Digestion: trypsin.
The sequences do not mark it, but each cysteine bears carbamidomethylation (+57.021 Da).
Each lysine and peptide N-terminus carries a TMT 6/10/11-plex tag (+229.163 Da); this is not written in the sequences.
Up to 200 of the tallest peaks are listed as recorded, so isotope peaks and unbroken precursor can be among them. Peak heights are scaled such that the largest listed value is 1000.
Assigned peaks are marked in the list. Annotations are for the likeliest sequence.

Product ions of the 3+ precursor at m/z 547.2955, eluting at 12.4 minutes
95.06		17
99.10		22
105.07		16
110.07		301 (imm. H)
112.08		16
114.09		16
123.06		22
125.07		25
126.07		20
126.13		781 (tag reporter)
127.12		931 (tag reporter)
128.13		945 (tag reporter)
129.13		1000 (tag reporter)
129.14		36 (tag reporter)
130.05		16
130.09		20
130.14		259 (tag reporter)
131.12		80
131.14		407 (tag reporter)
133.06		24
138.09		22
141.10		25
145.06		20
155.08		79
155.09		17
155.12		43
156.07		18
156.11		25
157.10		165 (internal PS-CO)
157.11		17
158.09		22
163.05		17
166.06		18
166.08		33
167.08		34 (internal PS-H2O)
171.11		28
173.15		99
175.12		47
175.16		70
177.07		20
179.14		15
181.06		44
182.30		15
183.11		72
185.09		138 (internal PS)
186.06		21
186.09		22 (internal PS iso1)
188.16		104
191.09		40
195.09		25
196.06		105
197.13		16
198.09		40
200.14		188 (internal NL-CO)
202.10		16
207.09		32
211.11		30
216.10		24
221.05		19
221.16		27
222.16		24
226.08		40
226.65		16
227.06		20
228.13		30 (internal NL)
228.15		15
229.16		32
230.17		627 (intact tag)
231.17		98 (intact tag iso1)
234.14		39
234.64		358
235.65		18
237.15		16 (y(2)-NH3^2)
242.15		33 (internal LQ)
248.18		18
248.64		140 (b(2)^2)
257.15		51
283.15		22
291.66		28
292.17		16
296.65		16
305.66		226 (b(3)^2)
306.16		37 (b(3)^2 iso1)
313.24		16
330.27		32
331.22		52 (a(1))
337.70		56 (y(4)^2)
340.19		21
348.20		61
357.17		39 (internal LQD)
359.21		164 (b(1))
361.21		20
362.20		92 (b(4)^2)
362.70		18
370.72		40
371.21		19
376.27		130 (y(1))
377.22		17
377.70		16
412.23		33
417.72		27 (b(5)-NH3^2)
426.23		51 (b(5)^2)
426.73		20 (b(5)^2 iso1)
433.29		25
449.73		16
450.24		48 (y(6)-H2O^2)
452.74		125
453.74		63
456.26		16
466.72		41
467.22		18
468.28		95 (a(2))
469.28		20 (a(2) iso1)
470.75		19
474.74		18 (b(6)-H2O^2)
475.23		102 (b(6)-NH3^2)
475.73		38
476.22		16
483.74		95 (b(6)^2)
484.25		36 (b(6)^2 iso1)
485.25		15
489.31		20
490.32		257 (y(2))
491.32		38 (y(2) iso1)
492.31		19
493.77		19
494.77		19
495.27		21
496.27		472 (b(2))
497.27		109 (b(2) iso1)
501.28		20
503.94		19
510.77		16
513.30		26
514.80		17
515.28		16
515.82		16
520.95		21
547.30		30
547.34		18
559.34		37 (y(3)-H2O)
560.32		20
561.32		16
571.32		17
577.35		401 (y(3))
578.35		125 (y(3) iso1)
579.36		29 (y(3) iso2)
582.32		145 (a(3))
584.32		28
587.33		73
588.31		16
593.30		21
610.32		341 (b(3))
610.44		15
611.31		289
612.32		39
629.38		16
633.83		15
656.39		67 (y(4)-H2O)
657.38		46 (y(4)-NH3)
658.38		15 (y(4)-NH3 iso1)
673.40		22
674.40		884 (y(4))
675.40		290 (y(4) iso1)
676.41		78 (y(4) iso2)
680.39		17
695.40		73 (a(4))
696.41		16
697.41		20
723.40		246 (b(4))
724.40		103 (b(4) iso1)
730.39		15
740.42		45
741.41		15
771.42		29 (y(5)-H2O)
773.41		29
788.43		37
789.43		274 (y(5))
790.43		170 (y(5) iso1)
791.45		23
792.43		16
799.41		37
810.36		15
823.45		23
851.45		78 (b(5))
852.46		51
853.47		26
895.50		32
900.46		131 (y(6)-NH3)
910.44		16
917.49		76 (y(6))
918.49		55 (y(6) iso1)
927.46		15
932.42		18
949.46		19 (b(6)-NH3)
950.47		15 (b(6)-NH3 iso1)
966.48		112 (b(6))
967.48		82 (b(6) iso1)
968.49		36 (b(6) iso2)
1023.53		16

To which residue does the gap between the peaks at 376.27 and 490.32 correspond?
Here the gap is 114.05, a match for asparagine (N) with its residue mass of 114.04.

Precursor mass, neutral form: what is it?
With 1.00728 as the proton mass, (m/z − 1.00728) × 3 = 1638.865 Da.

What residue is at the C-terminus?
The residue is lysine (K).

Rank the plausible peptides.
EHNLQDPSNK
Match confidence: very strong, 99%

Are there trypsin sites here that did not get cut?
No missed cleavages.

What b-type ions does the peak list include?
b1, b2, b3, b4, b5 and b6.

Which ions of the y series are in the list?
y1, y2, y3, y4, y5 and y6.

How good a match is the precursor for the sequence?
The error is -5.2 ppm, given a calculated m/z of 547.2983.